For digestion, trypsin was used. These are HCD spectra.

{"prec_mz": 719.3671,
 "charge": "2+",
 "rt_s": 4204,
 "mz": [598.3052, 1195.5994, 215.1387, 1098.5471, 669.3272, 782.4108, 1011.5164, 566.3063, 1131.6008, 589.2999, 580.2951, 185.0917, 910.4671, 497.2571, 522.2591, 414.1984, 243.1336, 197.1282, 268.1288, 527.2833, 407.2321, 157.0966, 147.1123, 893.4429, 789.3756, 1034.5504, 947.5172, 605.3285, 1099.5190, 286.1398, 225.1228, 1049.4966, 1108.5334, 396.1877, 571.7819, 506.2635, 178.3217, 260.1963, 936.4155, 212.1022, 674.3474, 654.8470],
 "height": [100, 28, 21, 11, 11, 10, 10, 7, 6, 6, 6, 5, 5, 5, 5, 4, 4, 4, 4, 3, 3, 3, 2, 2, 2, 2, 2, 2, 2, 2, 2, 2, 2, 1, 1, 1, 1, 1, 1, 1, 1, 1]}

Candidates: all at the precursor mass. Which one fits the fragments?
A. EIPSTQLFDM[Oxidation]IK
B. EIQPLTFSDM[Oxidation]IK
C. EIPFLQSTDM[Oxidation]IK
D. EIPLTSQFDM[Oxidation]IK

It's A: EIPSTQLFDM[Oxidation]IK. Matched b and y ion counts: 14 for A, 8 for B, 9 for C and 10 for D.

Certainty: 0.99
Explained peaks:
y1: 147.1123
internal-PS-CO: 157.0966
internal-PS: 185.0917
a2: 215.1387
b2-H2O: 225.1228
b2: 243.1336
y2: 260.1963
internal-PST-H2O: 268.1288
internal-PST: 286.1398
y3: 407.2321
internal-PSTQ: 414.1984
y8-H2O²⁺: 497.2571
y8²⁺: 506.2635
y4: 522.2591
internal-PSTQL: 527.2833
y10-CH4SO²⁺: 566.3063
y10-H2O²⁺: 589.2999
y10²⁺: 598.3052
y5-CH4SO: 605.3285
y11²⁺: 654.8470
y5: 669.3272
internal-PSTQLF: 674.3474
y6: 782.4108
y7-NH3: 893.4429
y7: 910.4671
y8-CH4SO: 947.5172
y8: 1011.5164
y9-CH4SO: 1034.5504
y9: 1098.5471
y10-CH4SO: 1131.6008
y10: 1195.5994